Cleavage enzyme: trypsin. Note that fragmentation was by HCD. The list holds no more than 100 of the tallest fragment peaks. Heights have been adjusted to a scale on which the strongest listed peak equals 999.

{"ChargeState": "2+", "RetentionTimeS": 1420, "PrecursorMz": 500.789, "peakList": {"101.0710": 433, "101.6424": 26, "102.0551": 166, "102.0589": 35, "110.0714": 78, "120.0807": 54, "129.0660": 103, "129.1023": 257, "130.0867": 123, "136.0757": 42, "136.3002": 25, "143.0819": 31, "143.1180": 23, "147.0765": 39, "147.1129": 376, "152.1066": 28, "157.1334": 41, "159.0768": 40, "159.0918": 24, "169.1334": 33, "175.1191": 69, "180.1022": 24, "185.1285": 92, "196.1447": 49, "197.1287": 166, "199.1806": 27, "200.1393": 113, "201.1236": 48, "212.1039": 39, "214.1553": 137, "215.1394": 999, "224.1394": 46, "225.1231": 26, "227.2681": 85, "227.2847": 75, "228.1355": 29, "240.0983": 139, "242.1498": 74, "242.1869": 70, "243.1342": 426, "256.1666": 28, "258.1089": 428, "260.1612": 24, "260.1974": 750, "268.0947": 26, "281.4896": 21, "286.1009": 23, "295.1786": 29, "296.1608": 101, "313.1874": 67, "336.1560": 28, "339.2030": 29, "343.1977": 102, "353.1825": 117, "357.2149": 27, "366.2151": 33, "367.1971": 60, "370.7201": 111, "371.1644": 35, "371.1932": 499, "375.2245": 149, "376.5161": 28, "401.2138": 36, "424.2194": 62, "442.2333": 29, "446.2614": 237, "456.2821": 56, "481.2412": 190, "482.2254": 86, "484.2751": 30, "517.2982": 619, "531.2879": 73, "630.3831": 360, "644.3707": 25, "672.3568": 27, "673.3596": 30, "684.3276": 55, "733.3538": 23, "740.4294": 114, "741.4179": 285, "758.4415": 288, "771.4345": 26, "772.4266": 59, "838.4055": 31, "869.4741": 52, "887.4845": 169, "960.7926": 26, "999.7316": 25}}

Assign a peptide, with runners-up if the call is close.
LEQIAADIK
Posterior probability: 99%
Next best: none in contention

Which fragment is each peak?
immonium Q: 101.07
immonium E: 102.06
y1-H2O: 129.10
y1-NH3: 130.09
internal AA: 143.08
y1: 147.11
internal IA-CO: 157.13
internal IA: 185.13
internal QI-CO: 214.16
a2: 215.14
b2-H2O: 225.12
internal EQ-H2O: 240.10
internal QI: 242.15
y2-H2O: 242.19
b2: 243.13
internal IAA: 256.17
internal EQ: 258.11
y2: 260.20
internal QIA: 313.19
a3: 343.20
b3-H2O: 353.18
y3-H2O: 357.21
y7-H2O^2+: 370.72
b3: 371.19
y3: 375.22
internal EQIA: 442.23
y4: 446.26
a4: 456.28
b4: 484.28
y5: 517.30
y6: 630.38
y7-H2O: 740.43
y7-NH3: 741.42
y7: 758.44
y8-H2O: 869.47
y8: 887.48

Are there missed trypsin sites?
No missed sites.

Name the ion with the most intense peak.
Ion a2 is the peak at m/z 215.1394: the first 2 residues (LE), charge 1+, minus CO.